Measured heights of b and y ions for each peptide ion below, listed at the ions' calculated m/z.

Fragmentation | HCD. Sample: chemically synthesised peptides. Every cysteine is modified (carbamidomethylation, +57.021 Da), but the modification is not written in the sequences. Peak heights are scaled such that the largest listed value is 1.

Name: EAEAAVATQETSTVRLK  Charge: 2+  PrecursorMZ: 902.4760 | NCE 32
[147.113,0.029] <y1>,[201.087,0.309] <b2>,[260.197,0.015] <y2>,[330.130,0.265] <b3>,[401.167,0.206] <b4>,[416.298,0.177] <y3>,[472.204,0.544] <b5>,[515.366,0.059] <y4>
[571.272,0.250] <b6>,[581.825,0.029] <y10^2>,[616.414,0.029] <y5>,[617.344,0.074] <y11^2>,[642.309,0.074] <b7>,[666.878,0.059] <y12^2>,[702.396,0.074] <y13^2>,[703.446,0.132] <y6>
[737.915,0.147] <y14^2>,[804.494,0.250] <y7>,[837.955,0.029] <y16^2>,[933.536,0.250] <y8>,[1061.595,0.265] <y9>,[1162.643,0.574] <y10>,[1233.680,1.000] <y11>,[1332.748,0.353] <y12>
[1403.785,0.132] <y13>,[1474.822,0.029] <y14>

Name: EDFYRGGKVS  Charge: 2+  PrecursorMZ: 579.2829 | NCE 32
[205.118,0.260] <y2>,[245.077,0.200] <b2>,[457.248,0.180] <y8^2>,[477.227,0.080] <b8^2>,[514.762,0.110] <y9^2>,[526.762,1.000] <b9^2>,[603.357,0.070] <y6>,[766.421,0.180] <y7>
[913.489,0.180] <y8>,[953.448,0.990] <b8>

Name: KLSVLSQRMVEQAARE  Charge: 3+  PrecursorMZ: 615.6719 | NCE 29
[148.060,0.020] <y1>,[242.186,0.050] <b2>,[329.218,0.020] <b3>,[428.287,0.010] <b4>,[446.236,0.010] <y4>,[456.785,0.010] <b8^2>,[545.277,0.010] <y9^2>,[571.839,0.010] <b10^2>
[574.294,0.030] <y5>,[609.306,0.020] <y10^2>,[652.822,0.140] <y11^2>,[703.337,0.030] <y6>,[709.364,0.200] <y12^2>,[758.899,0.140] <y13^2>,[802.405,1.000] <y7>,[858.957,0.610] <y15^2>
[933.446,0.010] <y8>

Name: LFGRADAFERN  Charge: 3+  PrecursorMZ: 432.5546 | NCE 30
[261.160,0.010] <b2>,[289.162,0.030] <y2>,[418.204,0.040] <y3>,[518.252,0.610] <y9^2>,[565.273,0.030] <y4>,[591.786,1.000] <y10^2>,[636.310,0.070] <y5>,[660.346,0.020] <b6>
[731.383,0.010] <b7>,[751.337,0.010] <y6>,[822.374,0.030] <y7>

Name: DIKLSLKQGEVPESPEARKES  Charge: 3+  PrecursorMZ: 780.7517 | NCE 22
[565.278,1.000] <y10^2>,[606.353,0.500] <b11^2>,[614.812,0.167] <y11^2>,[719.401,0.167] <b13^2>,[771.873,0.500] <y14^2>,[935.979,0.167] <y17^2>,[992.521,0.333] <y18^2>,[1129.548,0.333] <y10>
[1211.699,0.167] <b11>